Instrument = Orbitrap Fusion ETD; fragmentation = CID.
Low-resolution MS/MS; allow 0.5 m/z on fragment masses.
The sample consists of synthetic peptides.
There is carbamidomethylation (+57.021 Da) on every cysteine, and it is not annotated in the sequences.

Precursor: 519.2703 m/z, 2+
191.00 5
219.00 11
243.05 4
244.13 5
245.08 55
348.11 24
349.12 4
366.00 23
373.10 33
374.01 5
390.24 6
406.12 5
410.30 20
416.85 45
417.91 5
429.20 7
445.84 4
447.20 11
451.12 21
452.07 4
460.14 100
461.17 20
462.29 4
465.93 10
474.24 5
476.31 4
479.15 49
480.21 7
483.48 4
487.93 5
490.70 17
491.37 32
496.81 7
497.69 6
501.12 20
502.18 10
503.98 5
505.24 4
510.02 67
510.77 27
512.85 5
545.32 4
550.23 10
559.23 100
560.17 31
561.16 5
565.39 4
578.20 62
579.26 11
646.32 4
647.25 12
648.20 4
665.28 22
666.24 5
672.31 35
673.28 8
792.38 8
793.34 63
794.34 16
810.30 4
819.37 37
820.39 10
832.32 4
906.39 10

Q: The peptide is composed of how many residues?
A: The peptide is 9 residues long.

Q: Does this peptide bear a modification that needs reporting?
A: No modification to report.

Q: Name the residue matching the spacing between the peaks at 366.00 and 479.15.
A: A residue mass of 113.08, that of leucine or isoleucine (L/I), matches the observed gap of 113.15.

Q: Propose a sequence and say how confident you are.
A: MSFLVSKPE
ID confidence: confident
Could also be: none

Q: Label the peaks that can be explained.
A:
m/z 559.23: y5
m/z 460.14: y4
m/z 510.02: precursor-18^2
m/z 793.34: b7
m/z 578.20: b5
m/z 245.08: y2
m/z 479.15: b4
m/z 819.37: y7
m/z 672.31: y6
m/z 373.10: y3
m/z 560.17: y5 iso1
m/z 348.11: b3-18
m/z 366.00: b3
m/z 665.28: b6
m/z 451.12: a4
m/z 410.30: y7^2
m/z 794.34: b7 iso1
m/z 647.25: b6-18
m/z 219.00: b2
m/z 579.26: b5 iso1
m/z 906.39: y8
m/z 820.39: y7 iso1
m/z 550.23: a5
m/z 673.28: y6 iso1
m/z 480.21: b4 iso1
m/z 666.24: b6 iso1
m/z 191.00: a2
m/z 374.01: y3 iso1
m/z 648.20: b6-18 iso1